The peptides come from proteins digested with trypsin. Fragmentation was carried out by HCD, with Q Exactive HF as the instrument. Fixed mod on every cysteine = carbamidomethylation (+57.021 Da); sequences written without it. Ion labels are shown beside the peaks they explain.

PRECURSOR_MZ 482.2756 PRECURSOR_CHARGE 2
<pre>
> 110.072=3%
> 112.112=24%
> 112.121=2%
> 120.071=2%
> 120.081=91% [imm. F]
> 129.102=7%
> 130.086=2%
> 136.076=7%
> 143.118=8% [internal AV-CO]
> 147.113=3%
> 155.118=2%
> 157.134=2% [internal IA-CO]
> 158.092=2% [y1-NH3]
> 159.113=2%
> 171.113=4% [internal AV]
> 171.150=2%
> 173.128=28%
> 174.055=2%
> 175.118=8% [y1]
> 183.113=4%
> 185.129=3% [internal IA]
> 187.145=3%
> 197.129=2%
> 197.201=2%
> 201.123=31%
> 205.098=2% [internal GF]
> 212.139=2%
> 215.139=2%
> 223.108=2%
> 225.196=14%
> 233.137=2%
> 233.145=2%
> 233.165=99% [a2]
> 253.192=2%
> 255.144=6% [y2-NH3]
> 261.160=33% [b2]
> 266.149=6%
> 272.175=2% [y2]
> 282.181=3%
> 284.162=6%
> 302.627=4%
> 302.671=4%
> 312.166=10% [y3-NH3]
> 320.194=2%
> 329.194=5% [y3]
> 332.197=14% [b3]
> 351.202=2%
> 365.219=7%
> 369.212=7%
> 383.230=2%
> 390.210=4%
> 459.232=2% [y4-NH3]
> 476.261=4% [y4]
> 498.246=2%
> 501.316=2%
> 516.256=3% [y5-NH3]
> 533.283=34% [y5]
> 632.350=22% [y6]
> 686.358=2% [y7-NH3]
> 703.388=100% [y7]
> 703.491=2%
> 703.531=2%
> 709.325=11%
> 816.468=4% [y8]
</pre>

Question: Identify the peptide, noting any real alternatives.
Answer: FIAVGFGPR
Confidence: almost certain, 99%

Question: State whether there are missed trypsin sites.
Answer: Missed sites: 0.

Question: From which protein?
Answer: Thylakoid lumenal 29 kDa protein, chloroplastic (LOC100831503, I1J1F2), residues 276 to 284.

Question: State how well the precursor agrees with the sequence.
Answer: The m/z should be 482.2742 in theory, so the error is +3.0 ppm.

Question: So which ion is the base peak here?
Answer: m/z 703.388 is identified as y7, representing the last 7 residues (AVGFGPR), charge 1+.